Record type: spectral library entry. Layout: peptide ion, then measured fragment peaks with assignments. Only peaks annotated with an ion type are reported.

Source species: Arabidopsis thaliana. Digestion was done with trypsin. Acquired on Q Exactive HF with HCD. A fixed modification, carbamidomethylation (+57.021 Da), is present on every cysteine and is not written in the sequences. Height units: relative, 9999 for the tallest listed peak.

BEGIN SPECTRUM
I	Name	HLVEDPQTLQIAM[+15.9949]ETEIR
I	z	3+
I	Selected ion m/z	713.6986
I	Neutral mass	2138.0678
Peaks
'1161.589' '1727' b10
'1106.550' '2099' y9
'978.489' '5899' y8
'920.457' '2128' b8
'902.441' '5272' b8-H2O
'865.411' '9013' y7
'819.401' '1981' b7
'801.401' '2952' b7-H2O
'794.379' '1989' y6
'738.358' '1509' b13-NH3²⁺
'594.291' '8138' b5
'518.297' '1374' y4
'508.262' '1978' b9-H2O²⁺
'451.721' '9999' b8-H2O²⁺
'288.205' '1464' y2
'251.150' '2583' b2
'175.119' '6057' y1
'158.093' '2792' y1-NH3
'110.072' '2799' imm(H)
'102.056' '1404' imm(E)
'101.072' '1799' imm(Q)
END SPECTRUM
Match confidence: near certain, 99%

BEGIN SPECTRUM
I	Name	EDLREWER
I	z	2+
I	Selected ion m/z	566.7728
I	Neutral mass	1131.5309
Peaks
'958.427' '559' b7
'930.430' '137' a7
'871.440' '129' y6-NH3
'829.379' '170' b6
'811.366' '118' b6-H2O
'758.360' '319' y5-NH3
'643.303' '137' b5
'619.281' '445' y4
'601.272' '114' y4-H2O
'557.767' '1287' precursor-H2O²⁺
'514.260' '166' b4
'502.250' '421' y7²⁺
'490.240' '477' y3
'444.737' '9999' y6²⁺
'436.224' '214' y6-NH3²⁺
'304.161' '225' y2
'245.076' '256' b2
'175.119' '1830' y1
'159.091' '106' imm(W)
'158.092' '241' y1-NH3
'112.087' '171' imm(R-NH3)
'102.055' '216' a1
END SPECTRUM
Match confidence: near certain, 99%

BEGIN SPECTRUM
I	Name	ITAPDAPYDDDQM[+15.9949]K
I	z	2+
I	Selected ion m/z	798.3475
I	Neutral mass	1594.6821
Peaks
'1310.526' '4140' y11
'1213.453' '1041' y10
'1098.433' '1589' y9
'1027.400' '9999' y8
'655.768' '5976' y11²⁺
'652.263' '1104' y5
'623.766' '1515' y11-CH4SO²⁺
'537.232' '901' y4
'514.208' '976' y8²⁺
'422.207' '935' y3
'355.163' '2820' APDA internal
'284.124' '7114' APD internal
'268.167' '6059' b3-H2O
'215.140' '3176' b2
'213.086' '4638' PD internal
'197.128' '8417' b2-H2O
'187.145' '1431' a2
'136.076' '1395' imm(Y)
'129.103' '804' y1-H2O
END SPECTRUM
Match confidence: near certain, 99%

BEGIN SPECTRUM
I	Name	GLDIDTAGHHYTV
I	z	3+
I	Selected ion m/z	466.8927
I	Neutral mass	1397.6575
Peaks
'1000.452' '1518' y9
'885.428' '634' y8
'784.371' '812' y7
'713.329' '220' y6
'614.785' '411' y11²⁺
'557.277' '196' y10²⁺
'519.255' '716' y4
'500.730' '177' y9²⁺
'491.719' '246' y9-H2O²⁺
'344.146' '841' DID internal
'301.130' '223' HY internal
'286.139' '298' b3
'229.118' '1483' LD internal
'219.134' '1086' y2
'217.081' '178' DT internal
'201.123' '7812' y2-H2O
'189.087' '258' DT-CO internal
'171.113' '1830' b2
'143.118' '9999' a2
'136.076' '1587' imm(Y)
'110.072' '790' imm(H)
END SPECTRUM
Match confidence: near certain, 99%